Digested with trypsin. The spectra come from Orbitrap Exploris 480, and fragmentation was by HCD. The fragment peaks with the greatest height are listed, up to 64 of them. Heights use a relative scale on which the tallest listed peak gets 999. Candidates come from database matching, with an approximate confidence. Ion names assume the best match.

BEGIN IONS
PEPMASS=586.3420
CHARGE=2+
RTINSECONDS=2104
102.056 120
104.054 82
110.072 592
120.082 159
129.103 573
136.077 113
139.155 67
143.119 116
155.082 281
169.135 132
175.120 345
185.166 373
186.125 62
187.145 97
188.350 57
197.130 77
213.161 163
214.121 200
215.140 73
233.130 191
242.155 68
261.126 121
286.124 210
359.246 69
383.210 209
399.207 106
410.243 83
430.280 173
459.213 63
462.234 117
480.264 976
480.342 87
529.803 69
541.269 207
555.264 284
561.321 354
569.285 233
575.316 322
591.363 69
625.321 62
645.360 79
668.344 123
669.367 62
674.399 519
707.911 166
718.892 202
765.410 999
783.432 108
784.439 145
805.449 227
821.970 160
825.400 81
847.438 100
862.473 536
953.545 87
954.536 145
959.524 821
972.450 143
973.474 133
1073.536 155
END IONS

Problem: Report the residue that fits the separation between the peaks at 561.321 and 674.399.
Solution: They sit 113.078 apart, and that matches leucine or isoleucine (L/I) (residue mass 113.084).

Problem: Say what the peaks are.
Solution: {"175.12": "y1 +R", "359.25": "y3 +AL", "430.28": "y4 +A", "561.32": "y5 +M", "674.40": "y6 +L", "805.45": "y7 +M", "862.47": "y8 +G", "959.52": "y9 +P", "480.26": "y9++", "529.80": "y10++ +V", "213.16": "b2 +IV", "185.17": "a2", "286.12": "internal PGM", "399.21": "internal PGML", "104.05": "imm. M"}

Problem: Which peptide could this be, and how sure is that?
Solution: {"IVPGMLMAALR": "99%"}